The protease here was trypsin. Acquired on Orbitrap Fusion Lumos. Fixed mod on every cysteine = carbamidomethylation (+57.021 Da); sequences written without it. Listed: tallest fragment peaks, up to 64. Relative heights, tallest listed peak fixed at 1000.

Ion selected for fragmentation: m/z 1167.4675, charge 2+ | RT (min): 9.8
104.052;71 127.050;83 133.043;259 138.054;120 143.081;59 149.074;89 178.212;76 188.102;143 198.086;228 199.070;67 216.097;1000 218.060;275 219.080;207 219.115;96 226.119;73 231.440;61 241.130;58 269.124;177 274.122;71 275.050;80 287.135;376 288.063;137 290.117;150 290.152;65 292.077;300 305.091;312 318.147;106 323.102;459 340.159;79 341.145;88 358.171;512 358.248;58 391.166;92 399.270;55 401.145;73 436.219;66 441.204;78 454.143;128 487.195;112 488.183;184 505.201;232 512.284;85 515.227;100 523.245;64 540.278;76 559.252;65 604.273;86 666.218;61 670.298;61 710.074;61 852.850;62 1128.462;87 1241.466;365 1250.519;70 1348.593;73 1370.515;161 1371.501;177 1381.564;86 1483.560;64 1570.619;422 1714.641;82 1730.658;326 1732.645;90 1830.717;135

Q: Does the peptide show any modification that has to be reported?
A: Yes, it has oxidation on M5.

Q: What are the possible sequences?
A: NTAAM(+15.99)VCSLENRDECLMCGS
How sure: 99%

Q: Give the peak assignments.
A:
imm M 104.052
imm C(cam) 133.043
int(AA) 143.081
a2 188.102
b2-H2O 198.086
b2-NH3 199.070
b2 216.097
int(CG) 218.060
int(AM(+15.99)) 219.080
b3-H2O 269.124
int(CL) 274.122
b3 287.135
int(AAM(+15.99)) 290.117
int(MC) 292.077
y3-H2O 305.091
int(AM(+15.99)V) 318.147
y3 323.102
b4-H2O 340.159
b4-NH3 341.145
b4 358.171
int(TAAM(+15.99)) 391.166
y4 454.143
b5-H2O 487.195
b5-NH3 488.183
b5 505.201
b6-CH4SO 540.278
b6 604.273
y10 1241.466
y11 1370.515
y13 1570.619
y14 1730.658